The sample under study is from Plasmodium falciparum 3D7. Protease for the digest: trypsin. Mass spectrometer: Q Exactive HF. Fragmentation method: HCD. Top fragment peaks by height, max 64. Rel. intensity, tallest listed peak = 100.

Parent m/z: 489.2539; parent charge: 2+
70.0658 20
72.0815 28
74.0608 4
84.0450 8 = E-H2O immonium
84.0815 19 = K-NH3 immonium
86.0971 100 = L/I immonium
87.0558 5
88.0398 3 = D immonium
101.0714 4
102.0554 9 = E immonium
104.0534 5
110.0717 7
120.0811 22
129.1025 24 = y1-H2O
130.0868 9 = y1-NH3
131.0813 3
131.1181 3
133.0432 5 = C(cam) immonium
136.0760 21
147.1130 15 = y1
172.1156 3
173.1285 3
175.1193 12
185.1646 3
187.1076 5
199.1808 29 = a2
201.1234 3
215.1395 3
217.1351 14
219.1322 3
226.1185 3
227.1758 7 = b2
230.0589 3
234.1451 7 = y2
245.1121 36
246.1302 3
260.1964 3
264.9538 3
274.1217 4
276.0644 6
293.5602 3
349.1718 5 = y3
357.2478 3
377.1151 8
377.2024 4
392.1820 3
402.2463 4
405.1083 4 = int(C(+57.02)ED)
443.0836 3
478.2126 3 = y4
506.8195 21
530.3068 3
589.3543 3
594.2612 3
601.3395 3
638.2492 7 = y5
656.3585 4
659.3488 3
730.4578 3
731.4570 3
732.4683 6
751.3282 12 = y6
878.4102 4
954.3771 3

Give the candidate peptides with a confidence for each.
LILC(+57.02)EDSK
Estimated probability: 0.99

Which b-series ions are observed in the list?
b2.

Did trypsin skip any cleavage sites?
It has none.

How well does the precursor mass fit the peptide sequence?
m/z (calc) = 489.2522; error = +3.4 ppm.

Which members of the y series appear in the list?
y1, y2, y3, y4, y5 and y6.